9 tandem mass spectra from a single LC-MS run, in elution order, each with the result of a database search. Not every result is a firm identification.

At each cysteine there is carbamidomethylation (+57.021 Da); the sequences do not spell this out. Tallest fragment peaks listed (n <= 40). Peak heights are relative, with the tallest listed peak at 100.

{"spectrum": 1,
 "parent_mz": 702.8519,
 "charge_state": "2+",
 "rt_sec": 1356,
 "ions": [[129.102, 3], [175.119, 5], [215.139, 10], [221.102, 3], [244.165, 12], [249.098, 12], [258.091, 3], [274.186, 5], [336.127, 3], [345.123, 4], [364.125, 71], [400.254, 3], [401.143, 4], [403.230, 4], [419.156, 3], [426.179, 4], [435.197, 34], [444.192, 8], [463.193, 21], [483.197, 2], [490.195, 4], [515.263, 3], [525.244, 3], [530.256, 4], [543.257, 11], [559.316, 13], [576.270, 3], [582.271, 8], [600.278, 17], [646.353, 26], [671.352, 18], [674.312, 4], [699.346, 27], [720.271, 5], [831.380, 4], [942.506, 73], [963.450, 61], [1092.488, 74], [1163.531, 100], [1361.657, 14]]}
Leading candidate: [Gln->pyro-Glu]-QHDVPCSVVGVPK
P(correct): 99%
Other possibilities: none
Modifications: cyclisation to pyroglutamate on the N-terminus
Explained intensity: 41%
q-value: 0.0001
Organism: Chlamydomonas reinhardtii
Peak identities:
129.10	y1-H2O
221.10	a2
244.17	y2
249.10	b2
336.13	a3
345.12	internal PCS
364.13	b3
400.25	y4
435.20	a4
444.19	internal VPCS
463.19	b4
543.26	internal PCSVV
600.28	internal PCSVVG
720.27	b6
942.51	y9

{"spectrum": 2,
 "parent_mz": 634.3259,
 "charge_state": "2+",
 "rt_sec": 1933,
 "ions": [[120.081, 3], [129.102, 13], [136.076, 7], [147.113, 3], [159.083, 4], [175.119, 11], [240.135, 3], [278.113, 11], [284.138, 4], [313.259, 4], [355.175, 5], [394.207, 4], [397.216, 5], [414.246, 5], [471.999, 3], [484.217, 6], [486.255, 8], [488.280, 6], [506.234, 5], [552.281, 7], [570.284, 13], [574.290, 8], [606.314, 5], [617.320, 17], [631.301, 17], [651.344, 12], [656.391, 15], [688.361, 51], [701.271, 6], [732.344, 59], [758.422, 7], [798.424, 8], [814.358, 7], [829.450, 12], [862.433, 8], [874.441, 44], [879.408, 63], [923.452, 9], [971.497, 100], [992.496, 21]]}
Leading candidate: [Gln->pyro-Glu]-QGKPWAEVVDR
P(correct): 99%
Other possibilities: none
Modifications: cyclisation to pyroglutamate on the N-terminus
Explained intensity: 43%
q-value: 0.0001
Organism: Chlamydomonas reinhardtii
Peak identities:
175.12	y1
284.14	internal PW
355.18	internal PWA
394.21	b4
484.22	internal PWAE
486.26	y8²⁺
488.28	y4
617.32	y5
688.36	y6
874.44	y7
971.50	y8
Looks chimeric with: YNLFTGCPAAR/2 at m/z 635.31, with b2 278.11, y4 414.25, y6 631.30, y7 732.34, y8 879.41, y9 992.50

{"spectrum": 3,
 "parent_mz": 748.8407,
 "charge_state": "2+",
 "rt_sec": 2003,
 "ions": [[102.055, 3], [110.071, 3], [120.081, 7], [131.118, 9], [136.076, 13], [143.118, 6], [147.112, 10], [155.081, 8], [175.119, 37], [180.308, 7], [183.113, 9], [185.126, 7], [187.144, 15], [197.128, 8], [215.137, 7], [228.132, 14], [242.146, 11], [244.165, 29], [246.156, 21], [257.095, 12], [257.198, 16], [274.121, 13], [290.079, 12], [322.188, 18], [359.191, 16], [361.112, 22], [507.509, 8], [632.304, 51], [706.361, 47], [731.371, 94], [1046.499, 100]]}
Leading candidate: ICEAYEVLCDPK
P(correct): 99%
Other possibilities: none
Modifications: only the fixed ones
Explained intensity: 36%
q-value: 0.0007
Peak identities:
102.06	imm. E
136.08	imm. Y
147.11	y1
244.17	y2
274.12	b2
359.19	y3
632.30	y5
731.37	y6

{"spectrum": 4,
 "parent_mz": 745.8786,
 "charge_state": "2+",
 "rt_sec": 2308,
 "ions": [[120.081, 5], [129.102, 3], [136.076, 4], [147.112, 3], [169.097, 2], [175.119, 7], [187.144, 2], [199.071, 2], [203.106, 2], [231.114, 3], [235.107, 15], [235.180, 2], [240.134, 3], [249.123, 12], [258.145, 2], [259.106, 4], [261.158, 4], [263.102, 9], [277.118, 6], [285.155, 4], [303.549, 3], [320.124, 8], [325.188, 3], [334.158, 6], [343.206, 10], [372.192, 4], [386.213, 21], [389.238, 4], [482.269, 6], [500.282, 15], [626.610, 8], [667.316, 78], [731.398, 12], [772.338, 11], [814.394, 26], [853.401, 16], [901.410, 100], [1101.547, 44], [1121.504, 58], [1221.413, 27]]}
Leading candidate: EFLGNAQNDILEK
P(correct): 90%
Other possibilities: none
Modifications: none
Explained intensity: 18%
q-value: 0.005
Organism: Chlamydomonas reinhardtii
Peak identities:
120.08	imm. F
129.10	y1-H2O
147.11	y1
249.12	a2
258.15	y2-H2O
259.11	b2-H2O
277.12	b2
372.19	b3-H2O
389.24	y3
731.40	y6
1101.55	y10

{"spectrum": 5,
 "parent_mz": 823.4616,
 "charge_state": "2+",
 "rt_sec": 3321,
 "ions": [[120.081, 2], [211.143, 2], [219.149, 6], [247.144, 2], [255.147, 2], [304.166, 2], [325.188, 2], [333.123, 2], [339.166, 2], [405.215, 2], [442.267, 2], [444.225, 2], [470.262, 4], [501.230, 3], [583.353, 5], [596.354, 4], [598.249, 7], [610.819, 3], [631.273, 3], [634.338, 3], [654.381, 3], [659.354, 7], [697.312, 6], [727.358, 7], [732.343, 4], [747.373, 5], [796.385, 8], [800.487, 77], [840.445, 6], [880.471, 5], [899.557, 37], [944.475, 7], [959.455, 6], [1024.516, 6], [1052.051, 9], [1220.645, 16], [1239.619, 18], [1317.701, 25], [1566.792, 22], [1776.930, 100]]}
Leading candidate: FVGETNVVPATSLLAK
P(correct): 90%
Other possibilities: none
Modifications: none
Explained intensity: 32%
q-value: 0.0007
Peak identities:
120.08	imm. F
219.15	a2
247.14	b2
304.17	b3
470.26	internal PATSL
631.27	b6-NH3
747.37	b7
800.49	y8
899.56	y9

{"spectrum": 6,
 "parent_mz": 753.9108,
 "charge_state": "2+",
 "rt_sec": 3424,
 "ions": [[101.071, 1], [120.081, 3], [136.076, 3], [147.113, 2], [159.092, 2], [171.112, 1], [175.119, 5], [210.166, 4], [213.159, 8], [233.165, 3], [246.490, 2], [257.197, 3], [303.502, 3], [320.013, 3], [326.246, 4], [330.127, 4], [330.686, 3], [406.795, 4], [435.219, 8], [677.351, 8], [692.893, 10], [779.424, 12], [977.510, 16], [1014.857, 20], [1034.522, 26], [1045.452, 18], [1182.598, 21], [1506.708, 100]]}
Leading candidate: LVLFGGATALEGSSGK
P(correct): 90%
Other possibilities: none
Modifications: none
Explained intensity: 20%
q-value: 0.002
Organism: Chlamydomonas reinhardtii
Peak identities:
120.08	imm. F
147.11	y1
213.16	b2
326.25	b3
435.22	y5
677.35	y7
1034.52	y12

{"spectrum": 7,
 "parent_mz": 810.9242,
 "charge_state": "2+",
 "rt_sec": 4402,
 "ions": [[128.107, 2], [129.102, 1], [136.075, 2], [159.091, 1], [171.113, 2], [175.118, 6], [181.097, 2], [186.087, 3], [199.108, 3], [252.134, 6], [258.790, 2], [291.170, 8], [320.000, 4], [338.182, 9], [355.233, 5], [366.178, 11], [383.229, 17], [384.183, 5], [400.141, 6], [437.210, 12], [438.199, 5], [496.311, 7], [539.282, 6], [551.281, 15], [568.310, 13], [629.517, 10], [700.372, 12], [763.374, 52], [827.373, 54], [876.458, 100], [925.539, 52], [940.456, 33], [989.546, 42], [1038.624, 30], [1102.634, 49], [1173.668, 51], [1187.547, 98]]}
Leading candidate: ANPTALLLSSAM[Oxidation]M[Oxidation]LR
P(correct): 90%
Other possibilities: none
Modifications: oxidation on M12 and oxidation on M13
Explained intensity: 65%
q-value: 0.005
Organism: Chlamydomonas reinhardtii
Peak identities:
175.12	y1
186.09	b2
366.18	b4-H2O
383.23	internal PTAL
384.18	b4
437.21	b5-H2O
438.20	b5-NH3
496.31	internal PTALL
551.28	b6-NH3
568.31	b6
763.37	y7-CH4SO
827.37	y7
876.46	y8-CH4SO
940.46	y8
989.55	y9-CH4SO
1102.63	y10-CH4SO
1173.67	y11-CH4SO

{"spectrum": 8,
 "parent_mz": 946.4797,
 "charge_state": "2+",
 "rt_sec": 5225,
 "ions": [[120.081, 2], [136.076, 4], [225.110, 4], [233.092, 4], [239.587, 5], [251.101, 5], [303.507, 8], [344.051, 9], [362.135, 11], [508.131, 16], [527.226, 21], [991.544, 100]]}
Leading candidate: YSEFINFPIYLQTEK
P(correct): 60%
Other possibilities: none of these 40%
Peak identities:
120.08	imm. F
136.08	imm. Y
233.09	b2-H2O
251.10	b2
362.14	b3-H2O
991.54	y8

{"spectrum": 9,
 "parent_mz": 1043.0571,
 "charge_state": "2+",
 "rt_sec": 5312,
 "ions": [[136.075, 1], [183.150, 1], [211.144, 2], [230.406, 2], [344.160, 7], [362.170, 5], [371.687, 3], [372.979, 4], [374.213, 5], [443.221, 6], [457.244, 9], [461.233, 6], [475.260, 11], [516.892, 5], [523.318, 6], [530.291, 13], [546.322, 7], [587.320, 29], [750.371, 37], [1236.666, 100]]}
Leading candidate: LPYTVFQPLYIYGPNTAK
P(correct): 90%
Other possibilities: none
Modifications: none
Explained intensity: 85%
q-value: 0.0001
Peak identities:
136.08	imm. Y
183.15	a2
211.14	b2
344.16	internal PYT-H2O
362.17	internal PYT
374.21	b3
457.24	b4-H2O
475.26	b4
530.29	y5
587.32	y6
750.37	y7
1236.67	y11

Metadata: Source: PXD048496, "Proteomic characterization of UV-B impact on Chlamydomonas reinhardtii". Origin (species): Chlamydomonas reinhardtii. Sample details: material: cells, membrane-enriched pellet; treatment: control (UV-B blocked); time: 16 h; medium: High Salt Medium. Peptides were generated by digestion with trypsin. Spectrometer: Q Exactive HF.